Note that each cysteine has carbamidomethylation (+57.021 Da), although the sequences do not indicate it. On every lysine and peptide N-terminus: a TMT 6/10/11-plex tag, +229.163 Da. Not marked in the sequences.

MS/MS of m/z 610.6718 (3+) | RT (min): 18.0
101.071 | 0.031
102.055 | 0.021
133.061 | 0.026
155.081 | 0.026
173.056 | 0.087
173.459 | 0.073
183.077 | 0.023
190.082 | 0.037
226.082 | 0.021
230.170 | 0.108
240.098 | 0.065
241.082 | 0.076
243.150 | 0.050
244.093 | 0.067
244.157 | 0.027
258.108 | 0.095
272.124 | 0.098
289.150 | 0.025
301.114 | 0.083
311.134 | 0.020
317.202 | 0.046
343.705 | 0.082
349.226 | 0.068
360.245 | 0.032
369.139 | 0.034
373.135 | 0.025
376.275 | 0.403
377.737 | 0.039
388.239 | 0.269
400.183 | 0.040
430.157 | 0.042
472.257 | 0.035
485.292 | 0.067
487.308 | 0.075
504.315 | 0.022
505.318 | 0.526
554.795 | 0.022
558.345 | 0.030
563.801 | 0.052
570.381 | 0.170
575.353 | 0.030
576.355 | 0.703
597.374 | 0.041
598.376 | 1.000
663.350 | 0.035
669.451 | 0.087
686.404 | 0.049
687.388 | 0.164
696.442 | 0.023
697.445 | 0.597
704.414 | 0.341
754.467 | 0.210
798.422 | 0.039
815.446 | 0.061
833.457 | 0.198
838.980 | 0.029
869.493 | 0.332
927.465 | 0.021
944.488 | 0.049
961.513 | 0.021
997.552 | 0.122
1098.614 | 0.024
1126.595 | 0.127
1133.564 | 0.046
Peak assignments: 376.275: y1 +K; 505.318: y2 +E; 576.355: y3 +A; 704.414: y4 +Q; 833.457: y5 +E; 961.513: y6 +Q; 1133.564: y8 +GD; 317.202: b1 +S; 388.239: b2 +A; 485.292: b3 +P; 598.376: b4 +I; 697.445: b5 +V; 754.467: b6 +G; 869.493: b7 +D; 997.552: b8 +Q; 1126.595: b9 +E; 487.308: y2-H2O; 244.157: y2-H2O(2+); 558.345: y3-H2O; 686.404: y4-H2O; 687.388: y4-NH3; 343.705: y4-H2O(2+); 815.446: y5-H2O; 944.488: y6-NH3; 472.257: y6-H2O(2+); 360.245: a2; 570.381: a4; 669.451: a5; 173.056: internal GD; 240.098: internal QE-H2O; 244.093: internal DQ; 258.108: internal QE; 272.124: internal VGD; 301.114: internal GDQ; 373.135: internal DQE; 400.183: internal VGDQ; 430.157: internal GDQE; 101.071: Imm-Q; 102.055: Imm-E; 230.170: cleaved tag
Matches:
  SAPIVGDQEQAEK (0.99)
Chemical formula: C73[13C]8H134N18[15N]2O27
Monoisotopic mass: 1828.9936 Da
Error: -0.0 ppm
Share of listed intensity explained: 89%
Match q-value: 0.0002
Species: Homo sapiens
Observed mass: 1828.994 Da
Residues whose order the peaks leave open: none

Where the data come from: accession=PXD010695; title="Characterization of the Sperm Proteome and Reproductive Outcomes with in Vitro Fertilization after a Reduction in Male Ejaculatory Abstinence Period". The specimen is from Homo sapiens. Protein cleavage by trypsin. The spectra come from Orbitrap Fusion, and fragmentation was by HCD.